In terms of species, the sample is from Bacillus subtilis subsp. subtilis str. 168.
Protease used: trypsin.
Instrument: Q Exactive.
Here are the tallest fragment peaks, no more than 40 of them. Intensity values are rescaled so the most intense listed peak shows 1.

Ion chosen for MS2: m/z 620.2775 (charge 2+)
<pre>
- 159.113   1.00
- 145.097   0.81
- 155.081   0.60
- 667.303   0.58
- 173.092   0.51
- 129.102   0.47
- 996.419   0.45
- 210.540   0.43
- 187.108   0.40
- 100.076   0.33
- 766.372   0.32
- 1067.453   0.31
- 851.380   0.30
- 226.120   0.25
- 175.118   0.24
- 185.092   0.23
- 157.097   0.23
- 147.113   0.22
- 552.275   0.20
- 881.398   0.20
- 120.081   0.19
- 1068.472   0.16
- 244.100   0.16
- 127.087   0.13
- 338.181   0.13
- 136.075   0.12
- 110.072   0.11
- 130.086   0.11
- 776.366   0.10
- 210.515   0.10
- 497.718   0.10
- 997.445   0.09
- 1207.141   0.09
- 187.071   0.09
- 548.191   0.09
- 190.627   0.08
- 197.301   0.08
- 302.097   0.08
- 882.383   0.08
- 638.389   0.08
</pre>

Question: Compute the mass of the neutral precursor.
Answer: 1238.540 Da, which is the difference m/z − 1.00728 multiplied by 2.

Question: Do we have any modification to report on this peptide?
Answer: No, nothing to report.

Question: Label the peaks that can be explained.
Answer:
175.118 y1
338.181 y2
766.372 y6
881.398 y7
996.419 y8
1067.453 y9
173.092 b2
155.081 b2-H2O
226.120 b3-H2O
145.097 a2
302.097 ADD internal
136.075 Imm-Y

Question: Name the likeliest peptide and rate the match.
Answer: ATADDIDEAYR
Chance of being right: 99%
Alternative assignments: none found

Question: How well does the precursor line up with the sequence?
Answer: Taking 620.2780 as the calculated m/z, the error equals -0.9 ppm.

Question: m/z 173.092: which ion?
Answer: The m/z 173.092 peak is b2, meaning the first 2 residues (AT), charge 1+.

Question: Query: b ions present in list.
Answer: b2.